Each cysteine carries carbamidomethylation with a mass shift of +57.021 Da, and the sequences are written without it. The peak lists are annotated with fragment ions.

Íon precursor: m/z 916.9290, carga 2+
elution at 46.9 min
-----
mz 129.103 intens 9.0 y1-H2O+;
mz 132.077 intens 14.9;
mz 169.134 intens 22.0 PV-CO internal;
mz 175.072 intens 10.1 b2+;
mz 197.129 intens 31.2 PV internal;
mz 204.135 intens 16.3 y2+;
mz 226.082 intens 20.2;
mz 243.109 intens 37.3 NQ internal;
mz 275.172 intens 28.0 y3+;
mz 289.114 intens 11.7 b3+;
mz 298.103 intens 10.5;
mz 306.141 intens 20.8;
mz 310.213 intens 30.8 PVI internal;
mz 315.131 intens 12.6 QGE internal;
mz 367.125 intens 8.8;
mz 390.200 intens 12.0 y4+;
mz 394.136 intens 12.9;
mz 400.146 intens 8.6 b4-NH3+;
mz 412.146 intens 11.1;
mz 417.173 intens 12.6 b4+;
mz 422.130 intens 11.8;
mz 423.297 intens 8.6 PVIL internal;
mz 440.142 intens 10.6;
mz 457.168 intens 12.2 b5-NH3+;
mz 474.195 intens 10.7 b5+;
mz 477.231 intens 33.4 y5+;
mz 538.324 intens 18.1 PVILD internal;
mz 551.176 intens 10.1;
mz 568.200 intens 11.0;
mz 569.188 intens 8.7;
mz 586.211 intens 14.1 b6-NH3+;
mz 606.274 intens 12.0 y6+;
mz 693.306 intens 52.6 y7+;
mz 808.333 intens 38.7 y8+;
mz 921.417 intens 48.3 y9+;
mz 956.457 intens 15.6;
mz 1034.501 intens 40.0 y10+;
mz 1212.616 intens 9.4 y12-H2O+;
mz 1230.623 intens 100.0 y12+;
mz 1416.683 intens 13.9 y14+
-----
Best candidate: SSNQGEPVILDSESDAGK
Estimated confidence: confident, 99%
Modified residues: none; Calculated monoisotopic mass: 1831.8436 Da; Mass error: -0.1 ppm; Intensity explained: 80%; Cleavages seen: 14 of 17; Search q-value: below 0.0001; Protein: Septum site-determining protein MinD (minD, B4EVV6); Location: 220-237; Taxon: Proteus mirabilis; Observed mass: 1831.843 Da

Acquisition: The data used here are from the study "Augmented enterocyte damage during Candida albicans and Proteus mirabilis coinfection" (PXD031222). Species in the dataset: Candida albicans and Proteus mirabilis HI4320. The study asks why coinfection of enterocytes with Candida albicans and Proteus mirabilis causes more host cell damage than either microbe alone. For proteomics, P. mirabilis was grown in plain cell culture medium (KBM) or in Candida-conditioned KBM (CCM) for 5 h. Bacterial pellets (proteome) and supernatants (secretome) were analysed to compare hemolysin HpmA abundance. Conditions of this sample: strain: HI4320; medium: KBM cell culture medium; treatment: none (unconditioned medium); time: 5 h. Digestion protease: trypsin. The instrument in this experiment was Q Exactive HF.